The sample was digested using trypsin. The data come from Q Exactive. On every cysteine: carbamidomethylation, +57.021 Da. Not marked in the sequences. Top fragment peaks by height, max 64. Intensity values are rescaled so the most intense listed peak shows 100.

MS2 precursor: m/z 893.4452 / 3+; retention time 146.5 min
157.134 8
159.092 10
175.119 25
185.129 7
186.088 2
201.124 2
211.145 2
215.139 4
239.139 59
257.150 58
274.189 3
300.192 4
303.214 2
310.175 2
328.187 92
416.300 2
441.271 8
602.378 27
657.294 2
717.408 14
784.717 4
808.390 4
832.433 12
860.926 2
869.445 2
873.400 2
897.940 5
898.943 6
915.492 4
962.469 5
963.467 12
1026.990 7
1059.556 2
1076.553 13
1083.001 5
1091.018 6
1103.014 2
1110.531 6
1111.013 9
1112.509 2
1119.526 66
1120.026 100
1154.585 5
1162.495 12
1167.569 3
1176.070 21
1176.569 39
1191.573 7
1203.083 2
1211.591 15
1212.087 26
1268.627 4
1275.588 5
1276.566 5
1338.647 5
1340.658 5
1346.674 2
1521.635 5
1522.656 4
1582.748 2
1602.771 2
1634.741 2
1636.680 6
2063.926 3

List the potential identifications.
[Acetyl]-TIAIGQEEGRGWFDLMDDWLKR
Posterior probability: 0.90
Alternative assignments: none found

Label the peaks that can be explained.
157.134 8 internal IA-CO
159.092 10 W immonium
175.119 25 y1
185.129 7 internal IA
186.088 2 internal GQ
201.124 2 ?
211.145 2 ?
215.139 4 ?
239.139 59 b2-H2O
257.150 58 b2
274.189 3 ?
300.192 4 a3
303.214 2 y2
310.175 2 b3-H2O
328.187 92 b3
416.300 2 y3
441.271 8 b4
602.378 27 y4
657.294 2 ?
717.408 14 y5
784.717 4 ?
808.390 4 ?
832.433 12 y6
860.926 2 y13-NH3(2+)
869.445 2 y13(2+)
873.400 2 ?
897.940 5 y14(2+)
898.943 6 ?
915.492 4 ?
962.469 5 y15(2+)
963.467 12 y7
1026.990 7 y16(2+)
1059.556 2 ?
1076.553 13 y8
1083.001 5 ?
1091.018 6 y17(2+)
1103.014 2 ?
1110.531 6 y18-H2O(2+)
1111.013 9 y18-NH3(2+)
1112.509 2 ?
1119.526 66 y18(2+)
1120.026 100 y18(2+) M+1
1154.585 5 b11
1162.495 12 ?
1167.569 3 y19-NH3(2+)
1176.070 21 y19(2+)
1176.569 39 y19(2+) M+1
1191.573 7 y9
1203.083 2 y20-NH3(2+)
1211.591 15 y20(2+)
1212.087 26 y20(2+) M+1
1268.627 4 ?
1275.588 5 ?
1276.566 5 ?
1338.647 5 y10
1340.658 5 b12
1346.674 2 ?
1521.635 5 ?
1522.656 4 ?
1582.748 2 ?
1602.771 2 b14
1634.741 2 ?
1636.680 6 ?
2063.926 3 ?

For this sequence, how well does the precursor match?
The deviation from the calculated m/z of 893.4392 is +6.7 ppm.

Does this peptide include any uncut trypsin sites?
2: after R10 and K21.